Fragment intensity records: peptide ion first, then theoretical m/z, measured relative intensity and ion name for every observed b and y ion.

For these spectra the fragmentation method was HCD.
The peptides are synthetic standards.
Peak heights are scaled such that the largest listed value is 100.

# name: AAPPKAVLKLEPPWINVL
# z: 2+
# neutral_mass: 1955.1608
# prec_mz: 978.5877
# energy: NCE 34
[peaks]
1) mz=132.102 int=3 <y1>
2) mz=143.081 int=6 <b2>
3) mz=231.170 int=7 <y2>
4) mz=240.134 int=10 <b3>
5) mz=337.187 int=4 <b4>
6) mz=536.319 int=11 <b6>
7) mz=635.388 int=18 <b7>
8) mz=656.903 int=5 <b13 2+>
9) mz=741.429 int=5 <y6>
10) mz=748.472 int=12 <b8>
11) mz=749.943 int=7 <b14 2+>
12) mz=806.485 int=10 <b15 2+>
13) mz=838.482 int=100 <y7>
14) mz=863.506 int=18 <b16 2+>
15) mz=876.567 int=6 <b9>
16) mz=907.551 int=16 <y16 2+>
17) mz=913.040 int=6 <b17 2+>
18) mz=989.651 int=10 <b10>
19) mz=1118.693 int=28 <b11>
20) mz=1208.704 int=4 <y10>
21) mz=1498.878 int=4 <b14>
22) mz=1717.041 int=6 <y15>

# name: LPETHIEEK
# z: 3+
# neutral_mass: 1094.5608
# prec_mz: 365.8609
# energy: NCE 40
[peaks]
1) mz=147.113 int=100 <y1>
2) mz=203.103 int=5 <y3 2+>
3) mz=211.144 int=7 <b2>
4) mz=276.155 int=75 <y2>
5) mz=289.650 int=9 <b5 2+>
6) mz=328.174 int=23 <y5 2+>
7) mz=378.698 int=10 <y6 2+>
8) mz=405.198 int=44 <y3>
9) mz=518.282 int=70 <y4>
10) mz=578.293 int=19 <b5>
11) mz=655.341 int=32 <y5>
12) mz=756.389 int=22 <y6>
13) mz=885.431 int=13 <y7>

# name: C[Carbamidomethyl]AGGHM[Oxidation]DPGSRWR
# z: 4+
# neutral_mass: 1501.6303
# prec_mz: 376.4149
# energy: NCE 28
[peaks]
1) mz=175.119 int=1 <y1>
2) mz=232.075 int=1 <b2>
3) mz=242.092 int=1 <b5 2+>
4) mz=253.473 int=1 <y6 3+>
5) mz=289.096 int=1 <b3>
6) mz=302.669 int=1 <y4 2+>
7) mz=331.180 int=1 <y5 2+>
8) mz=346.118 int=1 <b4>
9) mz=361.198 int=1 <y2>
10) mz=373.123 int=1 <b7 2+>
11) mz=379.706 int=100 <y6 2+>
12) mz=386.514 int=2 <y9 3+>
13) mz=405.521 int=1 <y10 3+>
14) mz=424.528 int=5 <y11 3+>
15) mz=437.220 int=2 <y7 2+>
16) mz=448.207 int=3 <y12 3+>
17) mz=483.177 int=1 <b5>
18) mz=510.738 int=3 <y8 2+>
19) mz=636.289 int=1 <y11 2+>
20) mz=661.353 int=1 <y5>
21) mz=758.406 int=1 <y6>